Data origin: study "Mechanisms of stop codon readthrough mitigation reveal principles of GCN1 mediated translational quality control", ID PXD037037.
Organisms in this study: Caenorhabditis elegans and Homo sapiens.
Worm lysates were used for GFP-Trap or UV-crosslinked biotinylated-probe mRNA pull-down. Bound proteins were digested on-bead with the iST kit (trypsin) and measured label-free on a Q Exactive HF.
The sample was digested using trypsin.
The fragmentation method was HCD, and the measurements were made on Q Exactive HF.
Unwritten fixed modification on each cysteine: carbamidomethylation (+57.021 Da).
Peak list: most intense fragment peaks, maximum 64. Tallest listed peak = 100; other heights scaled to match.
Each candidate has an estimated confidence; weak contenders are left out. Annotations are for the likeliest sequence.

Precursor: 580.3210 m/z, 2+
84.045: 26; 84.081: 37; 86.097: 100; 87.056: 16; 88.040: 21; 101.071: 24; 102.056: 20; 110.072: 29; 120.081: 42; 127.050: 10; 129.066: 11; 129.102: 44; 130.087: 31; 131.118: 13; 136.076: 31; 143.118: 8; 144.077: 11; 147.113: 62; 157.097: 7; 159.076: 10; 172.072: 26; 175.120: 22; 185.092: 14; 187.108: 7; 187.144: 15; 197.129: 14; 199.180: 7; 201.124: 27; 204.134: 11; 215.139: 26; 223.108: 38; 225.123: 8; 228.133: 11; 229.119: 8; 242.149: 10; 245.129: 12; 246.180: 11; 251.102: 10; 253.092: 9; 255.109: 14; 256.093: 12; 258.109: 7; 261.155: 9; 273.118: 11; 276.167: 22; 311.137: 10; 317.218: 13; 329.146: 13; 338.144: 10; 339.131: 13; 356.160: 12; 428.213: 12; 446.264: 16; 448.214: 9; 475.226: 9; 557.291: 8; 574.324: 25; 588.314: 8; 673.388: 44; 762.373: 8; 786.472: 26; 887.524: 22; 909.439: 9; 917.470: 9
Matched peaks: 84.045 (E-H2O immonium), 84.081 (K-NH3 immonium), 86.097 (L/I immonium), 87.056 (a1), 101.071 (Q immonium), 102.056 (E immonium), 129.102 (y1-H2O), 130.087 (y1-NH3), 144.077 (a2), 147.113 (y1), 172.072 (b2), 246.180 (y2), 255.109 (b3-H2O), 256.093 (b3-NH3), 273.118 (b3), 311.137 (int QEA-H2O), 317.218 (y3), 329.146 (int QEA), 356.160 (b4-H2O), 428.213 (int VQEA), 446.264 (y4), 557.291 (y5-NH3), 574.324 (y5), 673.388 (y6), 786.472 (y7), 887.524 (y8)
Candidate sequences:
- NGTTLVQEAVK | 99%
PTMs: none | Chemical formula: C49H86N14O18 | Theoretical neutral mass: 1158.6245 Da | Mass error: +2.6 ppm | Bond coverage: 9 of 10 | Protein match: Probable fumarate hydratase, mitochondrial (fum-1, O17214) | Protein positions: 469-479 | Taxon: Caenorhabditis elegans | Residues whose order the peaks leave open: N1-G2